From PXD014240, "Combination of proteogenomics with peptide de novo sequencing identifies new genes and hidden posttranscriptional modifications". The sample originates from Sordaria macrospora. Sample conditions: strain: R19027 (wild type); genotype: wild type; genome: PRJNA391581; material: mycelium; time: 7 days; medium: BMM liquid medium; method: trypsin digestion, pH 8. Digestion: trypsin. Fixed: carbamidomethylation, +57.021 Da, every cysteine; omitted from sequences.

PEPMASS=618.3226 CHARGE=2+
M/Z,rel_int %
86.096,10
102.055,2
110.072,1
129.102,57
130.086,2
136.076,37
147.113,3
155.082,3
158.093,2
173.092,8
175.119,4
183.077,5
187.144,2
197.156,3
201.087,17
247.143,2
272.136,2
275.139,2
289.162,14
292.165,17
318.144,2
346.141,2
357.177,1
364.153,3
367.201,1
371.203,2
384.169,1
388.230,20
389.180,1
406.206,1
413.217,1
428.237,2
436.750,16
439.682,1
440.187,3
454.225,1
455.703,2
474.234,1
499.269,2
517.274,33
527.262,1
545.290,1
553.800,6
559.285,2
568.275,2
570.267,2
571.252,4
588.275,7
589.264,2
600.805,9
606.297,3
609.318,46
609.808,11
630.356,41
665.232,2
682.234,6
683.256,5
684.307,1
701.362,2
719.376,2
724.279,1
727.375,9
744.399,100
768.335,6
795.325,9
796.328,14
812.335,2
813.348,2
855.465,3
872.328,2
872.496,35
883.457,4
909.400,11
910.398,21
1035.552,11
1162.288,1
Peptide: EAYKNLEVGGR, confident, 99%
Modified residues: none; Formula: C53H86N16O18; Monoisotopic mass: 1234.6306 Da; Error: +0.0 ppm; Cleavages seen: 9 of 10; Order taken from the database: none
Ion assignments:
| m/z | ion |
|---|---|
| 86.096 | immonium L/I |
| 102.055 | a1 |
| 136.076 | immonium Y |
| 158.093 | y1-NH3 |
| 173.092 | a2 |
| 175.119 | y1 |
| 183.077 | b2-H2O |
| 201.087 | b2 |
| 272.136 | y3-NH3 |
| 289.162 | y3 |
| 292.165 | internal YK |
| 346.141 | b3-H2O |
| 357.177 | internal NLE |
| 364.153 | b3 |
| 371.203 | y4-NH3 |
| 388.230 | y4 |
| 406.206 | internal YKN |
| 428.237 | y8-NH3++ |
| 436.750 | y8++ |
| 474.234 | b4-H2O |
| 499.269 | y5-H2O |
| 517.274 | y5 |
| 545.290 | y10-NH3++ |
| 553.800 | y10++ |
| 588.275 | b5-H2O |
| 589.264 | b5-NH3 |
| 609.318 | prec-H2O++ |
| 609.808 | prec-NH3++ |
| 630.356 | y6 |
| 701.362 | b6-H2O |
| 719.376 | b6 |
| 727.375 | y7-NH3 |
| 744.399 | y7 |
| 855.465 | y8-NH3 |
| 872.496 | y8 |
| 1035.552 | y9 |